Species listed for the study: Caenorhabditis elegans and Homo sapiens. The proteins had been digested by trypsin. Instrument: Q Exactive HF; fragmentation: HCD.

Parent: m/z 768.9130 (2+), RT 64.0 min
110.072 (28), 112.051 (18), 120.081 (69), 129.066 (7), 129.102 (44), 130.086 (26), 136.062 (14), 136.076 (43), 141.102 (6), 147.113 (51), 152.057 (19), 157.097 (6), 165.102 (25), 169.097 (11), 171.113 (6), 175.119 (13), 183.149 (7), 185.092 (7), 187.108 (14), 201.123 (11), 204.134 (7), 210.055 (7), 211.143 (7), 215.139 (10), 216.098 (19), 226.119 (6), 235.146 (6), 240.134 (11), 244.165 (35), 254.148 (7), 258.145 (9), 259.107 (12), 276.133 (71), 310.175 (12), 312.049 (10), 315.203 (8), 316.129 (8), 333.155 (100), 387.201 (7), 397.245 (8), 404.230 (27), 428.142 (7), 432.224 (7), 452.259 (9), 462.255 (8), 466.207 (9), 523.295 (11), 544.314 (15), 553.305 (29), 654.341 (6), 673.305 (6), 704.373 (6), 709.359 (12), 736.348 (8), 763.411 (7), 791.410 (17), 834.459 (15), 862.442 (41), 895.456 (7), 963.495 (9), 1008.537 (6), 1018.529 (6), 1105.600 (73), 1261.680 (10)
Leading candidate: FQGVPLK[+58.0055]GEAHAPK, 0.75
Interpreted peaks: y1 = 147.113, y2 = 244.165, y3 = 315.203, y4 = 452.259, y5 = 523.295, y7 = 709.359, y8 = 895.456, y9 = 1008.537, y10 = 1105.600, y10^2+ = 553.305, y12 = 1261.680, b2 = 276.133, b3 = 333.155, b4 = 432.224, y1-H2O = 129.102, y1-NH3 = 130.086, b2-NH3 = 259.107, b3-NH3 = 316.129, a4 = 404.230, int(AP-CO) = 141.102, int(GV) = 157.097, int(AP) = 169.097, int(PL-CO) = 183.149, int(PL) = 211.143, int(GVP) = 254.148, int(PLK[+58.0055]) = 397.245, int(PLK[+58.0055]GEA) = 654.341, imm. H = 110.072, imm. F = 120.081